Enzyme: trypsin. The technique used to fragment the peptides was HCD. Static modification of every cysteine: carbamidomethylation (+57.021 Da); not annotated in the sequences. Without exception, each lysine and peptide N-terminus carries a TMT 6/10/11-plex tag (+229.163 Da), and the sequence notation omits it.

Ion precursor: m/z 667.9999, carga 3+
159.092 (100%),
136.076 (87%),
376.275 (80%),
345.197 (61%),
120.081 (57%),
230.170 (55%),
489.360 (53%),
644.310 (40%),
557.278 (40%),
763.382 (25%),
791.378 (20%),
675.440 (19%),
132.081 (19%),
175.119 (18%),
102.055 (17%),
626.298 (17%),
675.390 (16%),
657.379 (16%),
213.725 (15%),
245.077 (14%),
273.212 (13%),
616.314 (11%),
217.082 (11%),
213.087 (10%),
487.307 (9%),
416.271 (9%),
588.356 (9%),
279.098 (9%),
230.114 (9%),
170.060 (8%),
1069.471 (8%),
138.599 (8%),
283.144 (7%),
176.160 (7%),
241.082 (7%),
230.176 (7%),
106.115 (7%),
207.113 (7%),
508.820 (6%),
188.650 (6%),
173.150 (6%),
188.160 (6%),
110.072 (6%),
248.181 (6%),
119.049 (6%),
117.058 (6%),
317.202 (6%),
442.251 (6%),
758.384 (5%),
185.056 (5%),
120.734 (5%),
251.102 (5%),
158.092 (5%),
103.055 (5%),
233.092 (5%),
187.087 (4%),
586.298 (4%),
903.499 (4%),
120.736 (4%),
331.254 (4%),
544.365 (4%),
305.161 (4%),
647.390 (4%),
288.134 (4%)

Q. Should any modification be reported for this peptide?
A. No, nothing to report.

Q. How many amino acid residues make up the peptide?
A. Length: 12 residues.

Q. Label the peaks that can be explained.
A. y1 at 376.275, y2 at 489.360, y3 at 675.440, b1 at 345.197, b2 at 442.251, b3 at 557.278, b4 at 644.310, b5 at 791.378, b7 at 1069.471, b4-H2O at 626.298, a1 at 317.202, a4 at 616.314, a5 at 763.382, PD internal at 213.087, DE-CO internal at 217.082, DE internal at 245.077, YD-CO internal at 251.102, YD internal at 279.098, imm E at 102.055, imm F at 120.081, imm Y at 136.076, imm W at 159.092, intact tag at 230.170

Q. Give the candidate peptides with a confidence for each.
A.
1. DPDSFYDEEWLK	0.99

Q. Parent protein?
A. Mediator of RNA polymerase II transcription subunit 13 (skd, Q7KTX8), residues 798 to 809.